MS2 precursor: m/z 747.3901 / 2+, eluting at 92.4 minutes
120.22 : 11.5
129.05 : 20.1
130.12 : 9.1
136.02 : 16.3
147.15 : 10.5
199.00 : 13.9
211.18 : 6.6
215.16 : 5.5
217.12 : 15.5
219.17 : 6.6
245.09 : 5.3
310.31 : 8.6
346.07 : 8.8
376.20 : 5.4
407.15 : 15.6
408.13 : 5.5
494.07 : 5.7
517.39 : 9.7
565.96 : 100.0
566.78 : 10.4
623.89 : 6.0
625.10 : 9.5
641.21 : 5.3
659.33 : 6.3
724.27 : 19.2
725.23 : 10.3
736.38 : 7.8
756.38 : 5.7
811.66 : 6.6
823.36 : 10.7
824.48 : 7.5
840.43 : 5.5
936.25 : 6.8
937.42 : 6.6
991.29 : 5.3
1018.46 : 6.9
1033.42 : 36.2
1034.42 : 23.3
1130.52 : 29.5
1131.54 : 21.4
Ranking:
  ESFPPLVVMSPYK - near certain
Chemical formula: C71H108N14O19S
Calculated mass: 1492.7636 Da
Precursor error: +1.4 ppm
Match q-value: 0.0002
Precursor neutral mass: 1492.766 Da
Order not fixed by the main ion series: E1-S2
Fragment annotation:
y_1	147.15
y_2	310.31
y_3	407.15
y_4	494.07
y_5	625.10
y_6	724.27
y_7	823.36
y_8	936.25
y_9	1033.42
y_9++	517.39
y_10	1130.52
y_10++	565.96
b_2	217.12
y_1-H2O	129.05
b_2-H2O	199.00
b_3-H2O	346.07
imm. F	120.22
imm. Y	136.02
y_3 isotope	408.13
y_6 isotope	725.23
y_9 isotope	1034.42
y_10 isotope	1131.54

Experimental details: The sample was sourced from Xenopus laevis. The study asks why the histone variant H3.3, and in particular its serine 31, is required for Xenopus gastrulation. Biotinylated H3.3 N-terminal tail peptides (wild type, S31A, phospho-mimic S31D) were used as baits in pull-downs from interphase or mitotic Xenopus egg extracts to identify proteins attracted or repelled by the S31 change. Experimental condition: material: egg extract; extract: biotinylated H3.3 N-terminal tail peptide pull-down, streptavidin beads. The proteins underwent trypsin digestion. Instrument: Orbitrap Fusion; fragmentation: HCD. The fragment scans are low resolution (about ±0.5 m/z).